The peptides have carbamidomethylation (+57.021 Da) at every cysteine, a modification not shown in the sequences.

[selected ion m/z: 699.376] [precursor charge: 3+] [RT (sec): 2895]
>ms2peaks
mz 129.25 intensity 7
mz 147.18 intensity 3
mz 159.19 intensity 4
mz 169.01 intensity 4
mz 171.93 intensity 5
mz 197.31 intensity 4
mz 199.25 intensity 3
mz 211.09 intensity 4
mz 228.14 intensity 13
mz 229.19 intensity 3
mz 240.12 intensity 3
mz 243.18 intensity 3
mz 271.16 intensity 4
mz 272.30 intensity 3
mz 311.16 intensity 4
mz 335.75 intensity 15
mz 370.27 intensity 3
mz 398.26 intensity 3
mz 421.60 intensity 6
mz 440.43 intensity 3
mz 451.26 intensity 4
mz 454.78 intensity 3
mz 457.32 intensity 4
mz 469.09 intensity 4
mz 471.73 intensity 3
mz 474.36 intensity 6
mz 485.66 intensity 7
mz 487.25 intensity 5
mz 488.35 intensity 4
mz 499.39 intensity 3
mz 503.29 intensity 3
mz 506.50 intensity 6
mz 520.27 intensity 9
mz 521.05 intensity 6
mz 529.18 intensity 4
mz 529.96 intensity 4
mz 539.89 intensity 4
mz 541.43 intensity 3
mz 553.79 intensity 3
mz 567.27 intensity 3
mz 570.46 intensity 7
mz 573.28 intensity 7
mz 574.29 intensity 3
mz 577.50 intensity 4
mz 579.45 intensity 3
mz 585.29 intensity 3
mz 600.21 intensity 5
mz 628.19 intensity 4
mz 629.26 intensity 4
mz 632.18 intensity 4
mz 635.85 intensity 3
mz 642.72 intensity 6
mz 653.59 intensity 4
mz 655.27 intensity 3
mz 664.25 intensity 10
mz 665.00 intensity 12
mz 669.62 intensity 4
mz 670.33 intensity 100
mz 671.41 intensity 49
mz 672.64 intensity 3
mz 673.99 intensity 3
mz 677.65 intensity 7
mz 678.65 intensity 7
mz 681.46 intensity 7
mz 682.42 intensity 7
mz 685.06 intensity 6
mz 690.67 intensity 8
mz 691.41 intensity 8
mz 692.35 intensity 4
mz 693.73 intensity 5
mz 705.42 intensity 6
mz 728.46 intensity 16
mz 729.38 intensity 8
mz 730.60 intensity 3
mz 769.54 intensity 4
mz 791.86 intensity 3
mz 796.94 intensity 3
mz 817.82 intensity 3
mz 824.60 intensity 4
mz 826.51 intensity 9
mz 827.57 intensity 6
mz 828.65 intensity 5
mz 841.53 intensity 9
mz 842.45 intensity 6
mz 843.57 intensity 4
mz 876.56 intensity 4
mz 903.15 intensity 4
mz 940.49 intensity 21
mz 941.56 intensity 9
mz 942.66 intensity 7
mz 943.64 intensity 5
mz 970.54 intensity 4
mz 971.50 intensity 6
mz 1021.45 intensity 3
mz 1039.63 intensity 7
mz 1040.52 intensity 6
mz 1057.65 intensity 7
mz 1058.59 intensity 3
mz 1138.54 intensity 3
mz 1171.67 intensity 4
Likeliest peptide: AGLKSGDVIESVNGVPVNNAR (99%)
PTMs: none | Formula: C88H150N28O31 | Theoretical neutral mass: 2095.1022 Da | Backbone bonds with an ion: 12 of 20 | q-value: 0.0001 | Precursor neutral mass: 2095.106 Da
Annotation:
  670.33 y6+
  671.41 y6+ iso1
  940.49 y9+
  728.46 b8+
  335.75 y6++
  228.14 y2-H2O+
  664.25 b14++
  520.27 y10++ or b11-H2O++
  826.51 y8+
  841.53 b9+
  941.56 y9+ iso1
  729.38 b8+ iso1
  573.28 y5+
  1057.65 b11+
  129.25 b2+
  827.57 y8+ iso1
  474.36 y4+
  970.54 b10+
  769.54 y7+
  370.27 b4+
  1058.59 b11+ iso1
  574.29 y5+ iso1

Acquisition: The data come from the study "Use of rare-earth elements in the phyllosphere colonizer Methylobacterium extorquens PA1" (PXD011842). Origin (species): Methylorubrum extorquens PA1. Sample conditions: strain: PA1; material: bacterial cells; setting: in planta (Arabidopsis thaliana phyllosphere). Peptides were produced with trypsin as the protease. These are HCD spectra acquired on Orbitrap Fusion. Fragments were measured at unit resolution, so match them within 0.5 m/z.